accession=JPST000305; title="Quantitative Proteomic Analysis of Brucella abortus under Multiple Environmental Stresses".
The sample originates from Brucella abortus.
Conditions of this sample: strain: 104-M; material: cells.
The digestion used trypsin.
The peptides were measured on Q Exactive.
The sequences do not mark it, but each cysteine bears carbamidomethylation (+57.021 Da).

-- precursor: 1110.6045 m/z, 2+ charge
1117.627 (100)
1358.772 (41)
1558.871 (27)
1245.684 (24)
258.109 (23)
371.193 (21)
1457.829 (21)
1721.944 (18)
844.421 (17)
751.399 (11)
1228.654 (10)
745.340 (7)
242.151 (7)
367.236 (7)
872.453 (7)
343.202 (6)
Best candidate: AGELQYTVLQPVAVFSEAAVK
Match probability: 90%
Mods: none; Calculated monoisotopic mass: 2219.1838 Da; Intensity explained: 87%; Protein match: RbsB-2, ribose ABC transporter, periplasmic D-ribose-binding protein (rbsB-2, Q578Y0); Location: 254-274; Observed mass: 2219.194 Da; Order not fixed by the main ion series: A1-E3, Y6-T7, P11-V14, F15-K21
Annotated peaks: int LQ (242.15); b3 (258.11); int PVAV (367.24); b4 (371.19); y7 (751.40); b8-H2O (844.42); y11 (1117.63); y12-NH3 (1228.65); y12 (1245.68); y13 (1358.77); y14 (1457.83); y16 (1721.94)